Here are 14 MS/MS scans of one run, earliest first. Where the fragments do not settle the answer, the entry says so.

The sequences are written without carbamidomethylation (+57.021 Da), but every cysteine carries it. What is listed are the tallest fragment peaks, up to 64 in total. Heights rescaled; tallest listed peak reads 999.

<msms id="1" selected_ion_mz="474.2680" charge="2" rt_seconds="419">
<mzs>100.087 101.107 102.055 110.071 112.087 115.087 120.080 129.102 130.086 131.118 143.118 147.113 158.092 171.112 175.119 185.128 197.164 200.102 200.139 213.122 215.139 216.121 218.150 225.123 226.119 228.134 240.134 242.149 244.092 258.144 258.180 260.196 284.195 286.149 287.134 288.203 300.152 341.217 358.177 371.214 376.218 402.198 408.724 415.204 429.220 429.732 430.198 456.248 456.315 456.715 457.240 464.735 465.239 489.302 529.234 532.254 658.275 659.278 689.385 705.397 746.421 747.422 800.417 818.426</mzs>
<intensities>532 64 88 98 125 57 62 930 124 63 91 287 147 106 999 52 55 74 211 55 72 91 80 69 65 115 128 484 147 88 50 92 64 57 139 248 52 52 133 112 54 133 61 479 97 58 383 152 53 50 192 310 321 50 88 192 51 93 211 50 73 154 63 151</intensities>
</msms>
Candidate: KEAELSAAK selected as M+1 - 90%
Formula: C40H71N11O15
Calculated mass: 945.5131 Da
Cleavages seen: 6 of 8
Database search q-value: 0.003
Measured neutral mass: 946.521 Da (M+1 peak)
Assigned peaks:
147.11: y1 +K
218.15: y2 +A
376.22: y4 +SA
489.30: y5 +L
689.39: y7 +AE
818.43: y8 +E
258.14: b2 +KE
800.42: b8
129.10: y1-H2O
130.09: y1-NH3
200.14: y2-H2O
240.13: b2-H2O
101.11: a1
102.06: imm. E

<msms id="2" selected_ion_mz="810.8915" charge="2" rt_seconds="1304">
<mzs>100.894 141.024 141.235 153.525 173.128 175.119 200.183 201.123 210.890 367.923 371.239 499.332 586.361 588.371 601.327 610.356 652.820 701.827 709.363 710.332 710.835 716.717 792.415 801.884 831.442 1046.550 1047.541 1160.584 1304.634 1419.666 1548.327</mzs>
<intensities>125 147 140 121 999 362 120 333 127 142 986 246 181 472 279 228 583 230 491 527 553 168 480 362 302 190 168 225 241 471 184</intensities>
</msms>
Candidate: TVDGSNNTNMSKPVR selected as M+1 - 90%
Formula: C64H110N22O25S
Calculated mass: 1618.7733 Da
Cleavages seen: 9 of 14
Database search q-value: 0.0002
Measured neutral mass: 1619.768 Da (M+1 peak)
Assigned peaks:
175.12: y1 +R
371.24: y3 +PV
499.33: y4 +K
586.36: y5 +S
831.44: y7 +NM
1046.55: y9 +NT
1160.58: y10 +N
1304.63: y12 +GS
652.82: y12++
1419.67: y13 +D
710.33: y13++
201.12: b2 +TV
701.83: y13-NH3++
173.13: a2
801.88: parent-NH3++
710.84: y13++ 13C

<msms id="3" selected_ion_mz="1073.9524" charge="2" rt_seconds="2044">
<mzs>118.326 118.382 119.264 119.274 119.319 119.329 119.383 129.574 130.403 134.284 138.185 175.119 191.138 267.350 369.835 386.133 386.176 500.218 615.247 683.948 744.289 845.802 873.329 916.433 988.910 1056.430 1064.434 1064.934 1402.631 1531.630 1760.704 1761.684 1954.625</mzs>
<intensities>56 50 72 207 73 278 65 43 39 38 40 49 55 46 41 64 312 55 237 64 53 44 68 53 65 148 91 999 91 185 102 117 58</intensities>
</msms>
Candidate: RNDNDEEGGNENVWNNNR selected as M+1 - 90%
Formula: C83H124N32O36
Calculated mass: 2144.8856 Da
Cleavages seen: 7 of 17
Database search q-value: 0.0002
Measured neutral mass: 2145.890 Da (M+1 peak)
Assigned peaks:
175.12: y1 +R
916.43: y7
1402.63: y12
1531.63: y13 +E
1760.70: y15 +ND
386.18: b3 +RND
500.22: b4 +N
615.25: b5 +D
744.29: b6 +E
873.33: b7 +E
1064.43: parent-H2O++
1064.93: parent-NH3++

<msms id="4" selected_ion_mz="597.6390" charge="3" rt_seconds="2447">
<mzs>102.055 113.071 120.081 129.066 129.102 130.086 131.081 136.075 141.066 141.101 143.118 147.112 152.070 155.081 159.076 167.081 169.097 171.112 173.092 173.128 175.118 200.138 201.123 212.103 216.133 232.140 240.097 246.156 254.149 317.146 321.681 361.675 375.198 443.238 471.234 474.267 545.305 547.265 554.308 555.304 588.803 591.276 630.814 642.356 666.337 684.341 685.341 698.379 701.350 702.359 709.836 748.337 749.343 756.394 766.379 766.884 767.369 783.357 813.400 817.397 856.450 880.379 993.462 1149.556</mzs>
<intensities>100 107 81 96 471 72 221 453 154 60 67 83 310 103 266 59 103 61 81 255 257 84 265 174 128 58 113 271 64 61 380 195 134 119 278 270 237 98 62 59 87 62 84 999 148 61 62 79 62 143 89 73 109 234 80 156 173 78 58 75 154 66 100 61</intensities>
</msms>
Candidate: unassigned
Measured neutral mass: 1789.895 Da

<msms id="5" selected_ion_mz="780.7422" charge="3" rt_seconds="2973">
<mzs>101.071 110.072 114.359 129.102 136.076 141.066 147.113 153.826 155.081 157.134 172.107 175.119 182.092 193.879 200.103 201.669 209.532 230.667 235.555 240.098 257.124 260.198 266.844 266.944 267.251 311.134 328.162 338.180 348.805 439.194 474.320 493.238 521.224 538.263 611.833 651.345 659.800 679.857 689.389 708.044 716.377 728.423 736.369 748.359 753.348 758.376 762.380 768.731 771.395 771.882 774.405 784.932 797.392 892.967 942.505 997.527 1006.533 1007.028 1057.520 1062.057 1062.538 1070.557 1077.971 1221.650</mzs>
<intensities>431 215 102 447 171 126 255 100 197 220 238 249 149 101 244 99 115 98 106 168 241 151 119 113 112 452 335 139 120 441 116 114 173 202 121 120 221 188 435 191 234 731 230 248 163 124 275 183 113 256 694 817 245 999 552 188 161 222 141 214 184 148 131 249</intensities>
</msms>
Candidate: QAQQVSEPLHHEQVPVSGQLK selected as M+1 - 99%
Formula: C101H163N31O33
Calculated mass: 2338.2030 Da
Cleavages seen: 10 of 20
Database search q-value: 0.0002
Measured neutral mass: 2339.205 Da (M+1 peak)
Assigned peaks:
147.11: y1 +K
260.20: y2 +L
728.42: y7
1221.65: y11
679.86: y12++ +H
784.93: y14++ +PL
892.97: y16++ +SE
942.51: y17++ +V
1006.53: y18++ +Q
1070.56: y19++ +Q
200.10: b2 +QA
328.16: b3 +Q
129.10: y1-H2O
997.53: y18-H2O++
1062.06: y19-NH3++
182.09: b2-H2O
311.13: b3-NH3
439.19: b4-NH3
538.26: b5-NH3
753.35: b7-H2O
748.36: b13-NH3++
797.39: b14-H2O++
101.07: a1
172.11: a2
774.41: parent-H2O+++
257.12: internal-QQ
110.07: imm. H
1007.03: y18++ 13C

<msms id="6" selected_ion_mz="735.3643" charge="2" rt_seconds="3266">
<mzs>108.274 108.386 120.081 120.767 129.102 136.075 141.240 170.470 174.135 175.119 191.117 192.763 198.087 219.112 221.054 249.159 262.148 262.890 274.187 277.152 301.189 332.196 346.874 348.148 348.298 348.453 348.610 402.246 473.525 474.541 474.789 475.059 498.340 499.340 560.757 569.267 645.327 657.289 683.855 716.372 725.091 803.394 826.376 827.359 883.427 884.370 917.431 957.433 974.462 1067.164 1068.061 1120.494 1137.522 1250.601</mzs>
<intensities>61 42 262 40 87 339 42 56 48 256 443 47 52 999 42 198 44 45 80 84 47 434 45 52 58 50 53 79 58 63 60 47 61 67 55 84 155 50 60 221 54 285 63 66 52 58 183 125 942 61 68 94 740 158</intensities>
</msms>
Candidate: AFLYGNSANEQVR selected as M+1 - 99%
Formula: C64H97N19O21
Calculated mass: 1467.7106 Da
Cleavages seen: 10 of 12
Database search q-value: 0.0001
Measured neutral mass: 1468.714 Da (M+1 peak)
Assigned peaks:
175.12: y1 +R
274.19: y2 +V
402.25: y3 +Q
645.33: y5 +NE
716.37: y6 +A
803.39: y7 +S
917.43: y8 +N
974.46: y9 +G
1137.52: y10 +Y
569.27: y10++
1250.60: y11 +L
219.11: b2 +AF
332.20: b3 +L
957.43: y9-NH3
1120.49: y10-NH3
560.76: y10-NH3++
191.12: a2
249.16: internal-LY-CO
277.15: internal-LY
120.08: imm. F
136.08: imm. Y

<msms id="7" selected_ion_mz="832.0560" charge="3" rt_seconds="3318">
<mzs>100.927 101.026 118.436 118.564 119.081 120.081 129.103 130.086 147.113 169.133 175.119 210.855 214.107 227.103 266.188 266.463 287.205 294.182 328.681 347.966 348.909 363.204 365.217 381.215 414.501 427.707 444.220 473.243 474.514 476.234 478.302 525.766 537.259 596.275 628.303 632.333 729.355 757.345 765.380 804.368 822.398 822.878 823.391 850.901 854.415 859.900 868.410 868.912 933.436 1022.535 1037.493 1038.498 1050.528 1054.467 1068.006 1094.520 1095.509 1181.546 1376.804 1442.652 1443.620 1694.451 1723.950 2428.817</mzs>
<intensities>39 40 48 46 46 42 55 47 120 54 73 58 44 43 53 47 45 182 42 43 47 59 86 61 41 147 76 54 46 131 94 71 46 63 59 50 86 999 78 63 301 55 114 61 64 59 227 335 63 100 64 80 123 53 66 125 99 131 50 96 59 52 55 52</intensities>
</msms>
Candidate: RSEAPSEPPVSSSSGSQGGDDLAFK selected as M+2 - 99%
Formula: C103H162N30O42
Calculated mass: 2491.1463 Da
Cleavages seen: 15 of 24
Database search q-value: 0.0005
Measured neutral mass: 2493.146 Da (M+2 peak)
Assigned peaks:
147.11: y1 +K
294.18: y2 +F
365.22: y3 +A
478.30: y4 +L
765.38: y7 +GDD
822.40: y8 +G
1037.49: y10 +SQ
1094.52: y11 +G
1181.55: y12 +S
1442.65: y15 +SSS
868.41: y18++ +PPV
444.22: b4
628.30: b6 +PS
757.35: b7 +E
854.42: b8 +P
427.71: b8++
476.23: b9++ +P
1050.53: b10 +V
525.77: b10++
129.10: y1-H2O
130.09: y1-NH3
859.90: y18-NH3++
933.44: b9-H2O
729.36: a7
1022.54: a10
227.10: internal-EP
381.22: internal-PPVS
120.08: imm. F
868.91: y18++ 13C
1038.50: y10 13C

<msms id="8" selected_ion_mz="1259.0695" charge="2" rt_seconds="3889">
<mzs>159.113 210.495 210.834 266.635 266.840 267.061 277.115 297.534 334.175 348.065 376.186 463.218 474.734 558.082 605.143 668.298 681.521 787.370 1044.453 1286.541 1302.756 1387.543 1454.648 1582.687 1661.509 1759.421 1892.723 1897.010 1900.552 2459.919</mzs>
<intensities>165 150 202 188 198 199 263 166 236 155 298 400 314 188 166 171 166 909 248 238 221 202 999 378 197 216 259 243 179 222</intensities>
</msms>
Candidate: SVFEVGEADGAPANQEQPGSFHDK selected as M+1 - 60%
Measured neutral mass: 2516.124 Da (M+1 peak)
Assigned peaks:
787.37: y7
1454.65: y13
334.18: b3 +SVF
463.22: b4 +E
1044.45: b11-H2O
159.11: a2
376.19: internal-VFE
668.30: internal-PANQEQ

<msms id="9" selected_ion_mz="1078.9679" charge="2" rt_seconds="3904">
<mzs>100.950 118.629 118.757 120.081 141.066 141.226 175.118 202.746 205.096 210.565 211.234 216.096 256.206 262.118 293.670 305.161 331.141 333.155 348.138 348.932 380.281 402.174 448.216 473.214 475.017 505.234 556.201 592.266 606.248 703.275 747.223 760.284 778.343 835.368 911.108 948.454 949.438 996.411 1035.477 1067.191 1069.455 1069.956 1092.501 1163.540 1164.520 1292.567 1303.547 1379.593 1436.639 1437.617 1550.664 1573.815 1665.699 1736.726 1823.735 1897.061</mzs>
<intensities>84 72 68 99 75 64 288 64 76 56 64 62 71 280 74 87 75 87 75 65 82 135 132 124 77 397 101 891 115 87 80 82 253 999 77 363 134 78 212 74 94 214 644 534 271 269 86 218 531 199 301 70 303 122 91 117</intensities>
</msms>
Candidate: FGGASADNGSEAGSLGWSGGTDR selected as M+1 - 99%
Formula: C88H130N28O36
Calculated mass: 2154.9203 Da
Cleavages seen: 19 of 22
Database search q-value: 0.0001
Measured neutral mass: 2155.921 Da (M+1 peak)
Assigned peaks:
175.12: y1 +R
448.22: y4 +GTD
505.23: y5 +G
592.27: y6 +S
778.34: y7 +W
835.37: y8 +G
948.45: y9 +L
1035.48: y10 +S
1092.50: y11 +G
1163.54: y12 +A
1292.57: y13 +E
1379.59: y14 +S
1436.64: y15 +G
1550.66: y16 +N
1665.70: y17 +D
1736.73: y18 +A
205.10: b2 +FG
262.12: b3 +G
333.16: b4 +A
606.25: b7 +SAD
996.41: y22-NH3++
402.17: b5-H2O
473.21: b6-H2O
703.28: b8-NH3
760.28: b9-NH3
1303.55: b15-H2O
305.16: a4
1069.46: parent-H2O++
1069.96: parent-NH3++
216.10: internal-GAS
331.14: internal-GWS
120.08: imm. F

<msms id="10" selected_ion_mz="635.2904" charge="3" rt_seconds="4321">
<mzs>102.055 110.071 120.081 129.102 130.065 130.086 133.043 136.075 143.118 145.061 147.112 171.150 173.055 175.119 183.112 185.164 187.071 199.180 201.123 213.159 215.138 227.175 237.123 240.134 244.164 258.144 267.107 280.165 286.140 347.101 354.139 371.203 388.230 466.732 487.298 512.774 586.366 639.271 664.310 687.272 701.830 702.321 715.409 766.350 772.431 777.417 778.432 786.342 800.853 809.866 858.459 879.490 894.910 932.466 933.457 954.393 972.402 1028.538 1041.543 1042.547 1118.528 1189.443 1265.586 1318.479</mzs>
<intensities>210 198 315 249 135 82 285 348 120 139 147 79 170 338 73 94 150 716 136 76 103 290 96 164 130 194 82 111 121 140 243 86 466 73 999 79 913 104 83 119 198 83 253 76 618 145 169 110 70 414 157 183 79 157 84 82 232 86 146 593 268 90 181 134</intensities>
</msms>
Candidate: N[+0.9840]GLSEHFGECGEVVNVR - 99%
Formula: C79H122N24O29S
Calculated mass: 1902.8530 Da
Precursor error: -1.9 ppm
Cleavages seen: 14 of 16
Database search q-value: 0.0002
Measured neutral mass: 1902.849 Da
Assigned peaks:
175.12: y1 +R
388.23: y3 +NV
487.30: y4 +V
586.37: y5 +V
715.41: y6 +E
772.43: y7 +G
932.47: y8 +C
466.73: y8++
1118.53: y10 +GE
1265.59: y11 +F
701.83: y12++ +H
766.35: y13++ +E
809.87: y14++ +S
894.91: y16++ +GL
173.06: b2 +N[+0.9840]G
286.14: b3 +L
639.27: b6 +SEH
786.34: b7 +F
972.40: b9 +GE
371.20: y3-NH3
800.85: y14-H2O++
954.39: b9-H2O
145.06: a2
258.14: a3
183.11: internal-LS-H2O
187.07: internal-GE
201.12: internal-LS
267.11: internal-EH
347.10: internal-GEC
354.14: internal-SEH
102.06: imm. E
110.07: imm. H
120.08: imm. F
133.04: imm. C(cam)

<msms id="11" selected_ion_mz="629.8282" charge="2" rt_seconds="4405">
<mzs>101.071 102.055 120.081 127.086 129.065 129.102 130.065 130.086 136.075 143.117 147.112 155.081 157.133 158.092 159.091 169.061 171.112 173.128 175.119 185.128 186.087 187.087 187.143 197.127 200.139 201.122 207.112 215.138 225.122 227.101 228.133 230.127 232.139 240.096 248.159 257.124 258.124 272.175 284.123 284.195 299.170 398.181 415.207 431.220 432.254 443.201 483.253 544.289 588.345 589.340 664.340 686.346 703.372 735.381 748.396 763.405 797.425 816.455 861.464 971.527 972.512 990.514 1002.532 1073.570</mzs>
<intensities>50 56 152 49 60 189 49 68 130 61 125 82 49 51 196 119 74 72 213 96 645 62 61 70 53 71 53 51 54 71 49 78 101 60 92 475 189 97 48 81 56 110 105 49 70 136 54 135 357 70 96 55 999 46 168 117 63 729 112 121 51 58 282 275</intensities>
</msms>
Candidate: GQAWIN[+0.9840]GVSIGR - 99%
Formula: C55H87N17O17
Calculated mass: 1257.6466 Da
Precursor error: -3.8 ppm
Cleavages seen: 8 of 11
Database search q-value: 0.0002
Measured neutral mass: 1257.642 Da
Assigned peaks:
175.12: y1 +R
232.14: y2 +G
432.25: y4 +SI
588.35: y6 +GV
703.37: y7 +N[+0.9840]
816.46: y8 +I
1002.53: y9 +W
1073.57: y10 +A
186.09: b2 +GQ
257.12: b3 +A
443.20: b4 +W
686.35: y7-NH3
169.06: b2-NH3
240.10: b3-NH3
158.09: a2
415.21: a4
143.12: internal-IG-CO
171.11: internal-IG
173.13: internal-SI-CO
201.12: internal-SI
230.13: internal-AW-CO
258.12: internal-AW
101.07: imm. Q
159.09: imm. W

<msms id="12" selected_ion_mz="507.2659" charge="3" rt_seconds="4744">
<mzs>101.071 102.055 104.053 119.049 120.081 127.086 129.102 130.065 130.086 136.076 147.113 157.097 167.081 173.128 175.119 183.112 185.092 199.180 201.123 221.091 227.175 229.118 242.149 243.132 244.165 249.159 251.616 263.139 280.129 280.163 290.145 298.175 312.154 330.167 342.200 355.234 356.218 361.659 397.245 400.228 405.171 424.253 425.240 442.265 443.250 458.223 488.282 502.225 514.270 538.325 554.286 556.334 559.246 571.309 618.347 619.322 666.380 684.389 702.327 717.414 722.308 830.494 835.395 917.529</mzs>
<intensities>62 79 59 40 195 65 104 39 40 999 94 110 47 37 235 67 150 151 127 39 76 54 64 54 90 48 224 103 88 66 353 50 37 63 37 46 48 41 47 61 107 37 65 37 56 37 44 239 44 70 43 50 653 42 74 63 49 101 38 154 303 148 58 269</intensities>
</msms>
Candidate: LLQSLELYGPDDR selected as M+1 - 99%
Formula: C67H107N17O23
Calculated mass: 1517.7726 Da
Cleavages seen: 10 of 12
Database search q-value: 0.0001
Measured neutral mass: 1518.776 Da (M+1 peak)
Assigned peaks:
175.12: y1 +R
290.15: y2 +D
405.17: y3 +D
502.23: y4 +P
251.62: y4++
559.25: y5 +G
280.13: y5++
722.31: y6 +Y
361.66: y6++
835.40: y7 +L
227.18: b2 +LL
355.23: b3 +Q
442.27: b4 +S
684.39: b6 +LE
424.25: b4-H2O
425.24: b4-NH3
538.33: b5-NH3
666.38: b6-H2O
199.18: a2
173.13: internal-SL-CO
183.11: internal-SL-H2O
201.12: internal-SL
221.09: internal-YG
242.15: internal-LQ
243.13: internal-LE
312.15: internal-SLE-H2O
330.17: internal-SLE
356.22: internal-LEL
443.25: internal-SLEL
458.22: internal-QSLE
101.07: imm. Q
102.06: imm. E
136.08: imm. Y

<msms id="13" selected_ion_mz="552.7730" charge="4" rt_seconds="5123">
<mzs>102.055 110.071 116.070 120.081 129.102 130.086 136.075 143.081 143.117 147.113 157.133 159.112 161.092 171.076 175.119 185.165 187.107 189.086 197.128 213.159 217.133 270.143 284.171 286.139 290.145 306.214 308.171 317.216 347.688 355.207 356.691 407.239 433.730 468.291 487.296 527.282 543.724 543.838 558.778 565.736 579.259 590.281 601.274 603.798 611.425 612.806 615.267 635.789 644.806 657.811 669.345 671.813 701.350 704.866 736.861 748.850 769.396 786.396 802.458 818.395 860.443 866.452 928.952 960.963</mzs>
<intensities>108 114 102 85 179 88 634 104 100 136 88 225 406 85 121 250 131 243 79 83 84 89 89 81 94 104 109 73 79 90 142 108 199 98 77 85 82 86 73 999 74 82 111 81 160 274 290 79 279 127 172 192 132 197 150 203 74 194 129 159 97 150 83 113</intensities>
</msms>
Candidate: TSVDGIYAIGDVIPGPM[+15.9949]LAHK, carrying a calcium ion in place of two protons (+37.947 Da) at an undetermined site - 90%
Measured neutral mass: 2207.063 Da
Assigned peaks:
147.11: y1 +K
284.17: y2 +H
355.21: y3 +A
468.29: y4 +L
308.17: y5++ +M[+15.9949]
356.69: y6++ +P
769.40: y7 +G
866.45: y8 +P
433.73: y8++
644.81: y12++
701.35: y13++ +I
736.86: y14++ +A
818.40: y15++ +Y
960.96: y18++ +DGI
189.09: b2 +TS
129.10: y1-H2O
130.09: y1-NH3
802.46: y8-CH4SO
612.81: y12-CH4SO++
635.79: y12-H2O++
669.35: y13-CH4SO++
704.87: y14-CH4SO++
786.40: y15-CH4SO++
171.08: b2-H2O
270.14: b3-H2O
161.09: a2
286.14: internal-DGI
110.07: imm. H
136.08: imm. Y

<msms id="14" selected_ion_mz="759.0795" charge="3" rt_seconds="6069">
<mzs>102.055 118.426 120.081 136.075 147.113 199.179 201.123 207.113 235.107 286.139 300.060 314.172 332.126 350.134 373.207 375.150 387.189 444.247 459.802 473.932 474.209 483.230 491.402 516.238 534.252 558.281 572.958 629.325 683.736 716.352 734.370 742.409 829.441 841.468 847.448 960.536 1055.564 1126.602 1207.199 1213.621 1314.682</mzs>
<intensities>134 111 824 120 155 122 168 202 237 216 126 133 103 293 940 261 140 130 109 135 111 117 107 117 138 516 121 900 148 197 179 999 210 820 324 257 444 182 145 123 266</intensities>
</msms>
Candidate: FSDLASLLLTSADVVLANAPEK selected as M+1 - 99%
Formula: C102H168N24O34
Calculated mass: 2273.2155 Da
Cleavages seen: 16 of 21
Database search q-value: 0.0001
Measured neutral mass: 2274.217 Da (M+1 peak)
Assigned peaks:
147.11: y1 +K
373.21: y3 +PE
444.25: y4 +A
558.28: y5 +N
629.33: y6 +A
742.41: y7 +L
841.47: y8 +V
1055.56: y10 +DV
1126.60: y11 +A
1213.62: y12 +S
1314.68: y13 +T
235.11: b2 +FS
350.13: b3 +D
534.25: b5 +LA
734.37: b7 +SL
847.45: b8 +L
960.54: b9 +L
332.13: b3-H2O
516.24: b5-H2O
716.35: b7-H2O
829.44: b8-H2O
207.11: a2
201.12: internal-SL
286.14: internal-ADV
314.17: internal-DVV
375.15: internal-TSAD
102.06: imm. E
120.08: imm. F

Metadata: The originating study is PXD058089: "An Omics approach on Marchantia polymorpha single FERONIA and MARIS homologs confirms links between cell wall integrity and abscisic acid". Sample: Marchantia polymorpha. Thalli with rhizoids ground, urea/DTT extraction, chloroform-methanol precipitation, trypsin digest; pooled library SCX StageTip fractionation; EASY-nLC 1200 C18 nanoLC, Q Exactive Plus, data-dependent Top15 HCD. Recorded for this sample: run type: fraction series; material: thallus with rhizoids; pooled conditions: Tak-1, Tak-2, Mpfer-1, Mpmri-1; extract: strong cation exchange fractionation; fraction: SCX fraction 7. The peptides come from proteins digested with trypsin. Acquired on Q Exactive Plus with HCD.